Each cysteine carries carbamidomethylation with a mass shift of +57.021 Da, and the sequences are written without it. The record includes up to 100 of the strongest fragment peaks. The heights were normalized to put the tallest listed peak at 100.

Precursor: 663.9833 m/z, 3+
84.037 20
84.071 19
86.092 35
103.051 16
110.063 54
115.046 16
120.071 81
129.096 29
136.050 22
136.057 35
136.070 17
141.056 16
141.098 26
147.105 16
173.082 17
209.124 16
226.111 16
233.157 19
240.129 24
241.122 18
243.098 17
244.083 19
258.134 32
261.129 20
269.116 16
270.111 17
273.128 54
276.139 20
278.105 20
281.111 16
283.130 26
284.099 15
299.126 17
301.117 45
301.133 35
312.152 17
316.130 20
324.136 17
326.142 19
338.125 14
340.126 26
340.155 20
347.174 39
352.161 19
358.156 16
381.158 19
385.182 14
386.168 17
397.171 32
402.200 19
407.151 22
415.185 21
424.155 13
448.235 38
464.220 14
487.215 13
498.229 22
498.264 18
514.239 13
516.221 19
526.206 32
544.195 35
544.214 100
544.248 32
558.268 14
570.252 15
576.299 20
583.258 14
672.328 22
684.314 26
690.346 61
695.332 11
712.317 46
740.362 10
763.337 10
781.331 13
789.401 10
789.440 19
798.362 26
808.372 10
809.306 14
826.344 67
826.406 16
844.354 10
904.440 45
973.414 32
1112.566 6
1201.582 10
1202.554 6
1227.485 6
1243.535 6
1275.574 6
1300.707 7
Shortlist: {"HYGGEPANFLDVGGGATAEK": "99%"}
PTMs: none
Molecular formula: C87H128N24O30
Monoisotopic mass: 1988.9228 Da
Share of listed intensity explained: 29%
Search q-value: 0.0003
Species: Bacillus subtilis
Precursor neutral mass: 1988.928 Da
Residues the ladder does not order: H1-Y2, G4-E5, P6-A7, G15-A16, T17-K20
Peak labels:
* 544.214 = b5
* 826.344 = b8
* 690.346 = y8
* 712.317 = b7
* 904.440 = y10
* 448.235 = y4
* 301.133 = b2
* 526.206 = b5-H2O
* 973.414 = b9
* 684.314 = a7
* 672.328 = y8-H2O
* 576.299 = y6
* 516.221 = a5
* 358.156 = b3
* 809.306 = b8-NH3
* 487.215 = b9^2+
* 789.401 = y9
* 808.372 = y17-NH3^2+
* 763.337 = b16-NH3^2+

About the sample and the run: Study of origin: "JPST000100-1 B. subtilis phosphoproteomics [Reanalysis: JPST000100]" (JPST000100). The biological source of the sample is Bacillus subtilis. The sample: extract: phosphopeptide enrichment. Protein cleavage by trypsin. Tandem mass spectra were obtained on TripleTOF 5600.